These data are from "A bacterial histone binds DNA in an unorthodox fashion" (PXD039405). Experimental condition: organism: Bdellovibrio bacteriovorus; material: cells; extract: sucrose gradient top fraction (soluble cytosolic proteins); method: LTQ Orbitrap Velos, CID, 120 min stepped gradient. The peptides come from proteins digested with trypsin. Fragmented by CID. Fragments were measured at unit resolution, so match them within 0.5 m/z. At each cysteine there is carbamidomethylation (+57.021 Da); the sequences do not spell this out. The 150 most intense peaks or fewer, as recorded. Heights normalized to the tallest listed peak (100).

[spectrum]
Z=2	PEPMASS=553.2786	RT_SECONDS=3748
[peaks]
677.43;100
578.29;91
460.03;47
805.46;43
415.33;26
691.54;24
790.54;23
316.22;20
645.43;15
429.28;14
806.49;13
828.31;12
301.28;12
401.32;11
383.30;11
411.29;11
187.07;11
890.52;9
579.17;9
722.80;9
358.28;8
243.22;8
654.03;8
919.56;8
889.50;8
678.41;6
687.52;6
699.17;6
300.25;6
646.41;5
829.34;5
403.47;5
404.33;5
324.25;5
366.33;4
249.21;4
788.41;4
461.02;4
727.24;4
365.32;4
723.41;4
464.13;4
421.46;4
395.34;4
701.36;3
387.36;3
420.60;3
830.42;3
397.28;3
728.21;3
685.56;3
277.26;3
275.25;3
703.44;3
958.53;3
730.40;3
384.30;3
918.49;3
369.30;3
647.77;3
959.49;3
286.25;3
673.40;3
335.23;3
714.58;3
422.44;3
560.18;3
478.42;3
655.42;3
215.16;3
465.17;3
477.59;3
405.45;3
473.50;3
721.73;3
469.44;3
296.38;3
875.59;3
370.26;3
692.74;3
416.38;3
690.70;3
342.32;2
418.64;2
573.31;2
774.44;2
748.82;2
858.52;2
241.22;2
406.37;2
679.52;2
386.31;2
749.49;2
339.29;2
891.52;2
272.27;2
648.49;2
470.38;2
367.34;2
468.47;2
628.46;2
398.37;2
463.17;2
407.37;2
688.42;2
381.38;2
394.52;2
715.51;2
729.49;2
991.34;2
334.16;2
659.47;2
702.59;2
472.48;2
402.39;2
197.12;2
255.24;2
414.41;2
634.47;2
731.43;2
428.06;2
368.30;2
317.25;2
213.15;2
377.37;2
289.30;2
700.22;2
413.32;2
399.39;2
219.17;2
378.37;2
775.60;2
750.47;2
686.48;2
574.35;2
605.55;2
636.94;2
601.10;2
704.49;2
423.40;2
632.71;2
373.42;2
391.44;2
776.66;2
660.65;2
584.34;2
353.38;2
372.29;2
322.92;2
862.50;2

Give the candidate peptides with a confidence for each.
ADEIVYNPGK (secure, 99%)

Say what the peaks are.
301.28 = y3 | 415.33 = y4 | 578.29 = y5 | 677.43 = y6 | 790.54 = y7 | 919.56 = y8 | 187.07 = b2 | 316.22 = b3 | 429.28 = b4 | 691.54 = b6 | 805.46 = b7 | 397.28 = y4-18 | 411.29 = b4-18 | 673.40 = b6-18 | 788.41 = b7-17 | 401.32 = a4 | 416.38 = y4+i | 579.17 = y5+i | 678.41 = y6+i | 692.74 = b6+i | 806.49 = b7+i

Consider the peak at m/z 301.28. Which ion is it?
The m/z 301.28 peak is y3, meaning the last 3 residues (PGK), charge 1+.

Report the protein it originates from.
Uncharacterized protein (B9G79_17835, A0A1Z3NCY4, Bdellovibrio bacteriovorus), residues 26 to 35.

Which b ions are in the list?
b2, b3, b4, b6 and b7.